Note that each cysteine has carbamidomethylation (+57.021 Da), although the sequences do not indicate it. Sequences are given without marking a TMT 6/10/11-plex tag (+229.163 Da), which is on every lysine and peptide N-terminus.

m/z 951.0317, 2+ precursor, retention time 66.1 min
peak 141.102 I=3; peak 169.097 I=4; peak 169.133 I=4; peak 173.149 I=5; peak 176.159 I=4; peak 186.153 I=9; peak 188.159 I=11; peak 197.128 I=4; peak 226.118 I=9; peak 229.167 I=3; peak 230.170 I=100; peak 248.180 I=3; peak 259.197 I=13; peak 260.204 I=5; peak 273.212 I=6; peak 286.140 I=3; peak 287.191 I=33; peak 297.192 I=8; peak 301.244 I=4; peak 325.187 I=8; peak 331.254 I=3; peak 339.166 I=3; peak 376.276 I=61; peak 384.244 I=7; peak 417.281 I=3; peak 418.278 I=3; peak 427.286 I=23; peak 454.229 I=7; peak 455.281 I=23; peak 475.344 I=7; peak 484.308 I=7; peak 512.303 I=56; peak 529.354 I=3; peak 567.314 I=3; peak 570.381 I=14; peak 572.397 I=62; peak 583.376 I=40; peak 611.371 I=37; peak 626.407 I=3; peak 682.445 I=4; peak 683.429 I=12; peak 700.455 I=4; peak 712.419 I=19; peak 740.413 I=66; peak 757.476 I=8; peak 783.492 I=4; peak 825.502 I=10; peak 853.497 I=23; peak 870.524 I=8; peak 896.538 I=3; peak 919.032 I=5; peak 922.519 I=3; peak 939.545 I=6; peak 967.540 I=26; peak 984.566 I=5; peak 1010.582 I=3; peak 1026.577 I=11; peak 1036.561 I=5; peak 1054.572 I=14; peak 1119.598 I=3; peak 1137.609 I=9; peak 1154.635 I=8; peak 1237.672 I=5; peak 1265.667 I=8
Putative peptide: GPAGVELNSM[Oxidation]QPVK
Match probability: 99%
PTMs: oxidation on M10
Molecular formula: C77[13C]8H143N19[15N]2O25S
Precursor error: -0.3 ppm
Intensity explained: 86%
Bond coverage: 13 of 13
From protein: Solute carrier family 2, facilitated glucose transporter member 3 (Slc2a3, P32037)
Position in protein: 474-487
Stretches of unproven order: none
Ions assigned: 376.276 y1 +K, 475.344 y2 +V, 572.397 y3 +P, 700.455 y4 +Q, 287.191 b1 +G, 384.244 b2 +P, 455.281 b3 +A, 512.303 b4 +G, 611.371 b5 +V, 740.413 b6 +E, 853.497 b7 +L, 967.540 b8 +N, 1054.572 b9 +S, 682.445 y4-H2O, 683.429 y4-NH3, 783.492 y5-CH4SO, 870.524 y6-CH4SO, 984.566 y7-CH4SO, 1036.561 b9-H2O, 1137.609 b10-CH4SO, 1265.667 b11-CH4SO, 259.197 a1, 427.286 a3, 484.308 a4, 583.376 a5, 712.419 a6, 825.502 a7, 939.545 a8, 1026.577 a9, 919.032 prec-CH4SO^2+, 141.102 internal PA-CO, 169.097 internal PA, 169.133 internal PV-CO, 197.128 internal PV, 226.118 internal QP, 286.140 internal GVE, 325.187 internal QPV, 454.229 internal PAGVE, 567.314 internal PAGVEL, 230.170 whole tag

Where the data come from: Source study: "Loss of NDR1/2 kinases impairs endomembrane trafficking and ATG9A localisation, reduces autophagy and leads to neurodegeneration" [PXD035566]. Species: Mus musculus. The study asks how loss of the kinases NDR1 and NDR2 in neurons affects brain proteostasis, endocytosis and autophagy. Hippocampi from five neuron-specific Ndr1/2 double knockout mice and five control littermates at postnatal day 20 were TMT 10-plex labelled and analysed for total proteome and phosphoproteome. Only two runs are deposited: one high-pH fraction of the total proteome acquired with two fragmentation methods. The sample: strain: C57BL/6J background; material: hippocampus; time: postnatal day 20; extract: total proteome (phospho-enrichment flow-through), high-pH reversed-phase fraction; tmt mix: 5 control and 5 Ndr1/2 double knockout hippocampi; fraction: high-pH fraction 4. The sample was digested using trypsin. Acquired on Orbitrap Eclipse with HCD.